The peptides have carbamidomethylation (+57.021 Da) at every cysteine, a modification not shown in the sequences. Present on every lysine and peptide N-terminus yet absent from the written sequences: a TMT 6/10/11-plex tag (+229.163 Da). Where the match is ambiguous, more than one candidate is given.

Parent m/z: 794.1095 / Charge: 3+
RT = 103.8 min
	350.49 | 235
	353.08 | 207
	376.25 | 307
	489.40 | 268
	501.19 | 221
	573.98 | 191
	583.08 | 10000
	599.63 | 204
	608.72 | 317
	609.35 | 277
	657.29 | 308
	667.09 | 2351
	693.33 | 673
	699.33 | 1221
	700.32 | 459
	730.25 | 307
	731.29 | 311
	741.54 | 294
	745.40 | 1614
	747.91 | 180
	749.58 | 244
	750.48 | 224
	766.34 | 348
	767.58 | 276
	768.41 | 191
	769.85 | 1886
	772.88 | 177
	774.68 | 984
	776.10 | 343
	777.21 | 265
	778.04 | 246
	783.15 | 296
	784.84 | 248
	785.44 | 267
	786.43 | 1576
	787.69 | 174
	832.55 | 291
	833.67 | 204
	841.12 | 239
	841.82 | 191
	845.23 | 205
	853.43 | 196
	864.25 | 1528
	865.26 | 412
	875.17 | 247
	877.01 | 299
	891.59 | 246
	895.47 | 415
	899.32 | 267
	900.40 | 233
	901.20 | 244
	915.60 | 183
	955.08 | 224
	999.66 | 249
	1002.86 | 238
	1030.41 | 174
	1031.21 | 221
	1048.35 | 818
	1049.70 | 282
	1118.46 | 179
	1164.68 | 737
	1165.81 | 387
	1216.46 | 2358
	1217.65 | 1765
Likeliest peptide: MAS[Phospho]PPAPSPAPPAISPIIK 70%; alternatively MASPPAPS[Phospho]PAPPAISPIIK 30%
Too few site-determining ions to place the modification firmly.
Organism: Homo sapiens
Measured neutral mass: 2379.307 Da
Peak assignments under the best match: {"376.25": "y1", "489.40": "y2", "501.19": "b3-H3PO4", "583.08": "y9(2+)", "667.09": "y11(2+)", "699.33": "y4", "700.32": "y4 iso1", "766.34": "b6-H3PO4", "786.43": "y5", "864.25": "b6", "865.26": "b6 iso1", "891.59": "y16(2+)", "1048.35": "b8", "1118.46": "b10-H3PO4", "1164.68": "y9", "1165.81": "y9 iso1", "1216.46": "b10", "1217.65": "b10 iso1"}

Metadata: Sample origin: Homo sapiens. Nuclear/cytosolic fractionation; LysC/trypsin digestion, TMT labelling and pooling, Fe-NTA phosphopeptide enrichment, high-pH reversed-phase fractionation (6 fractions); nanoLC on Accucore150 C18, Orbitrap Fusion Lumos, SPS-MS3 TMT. Sample conditions: strain: HEK293T; material: cells; extract: phosphopeptide enrichment (Fe-NTA); fraction: 1. Digestion: trypsin. Spectra were recorded on Orbitrap Fusion Lumos using CID fragmentation. Fragment tolerance: 0.5 m/z.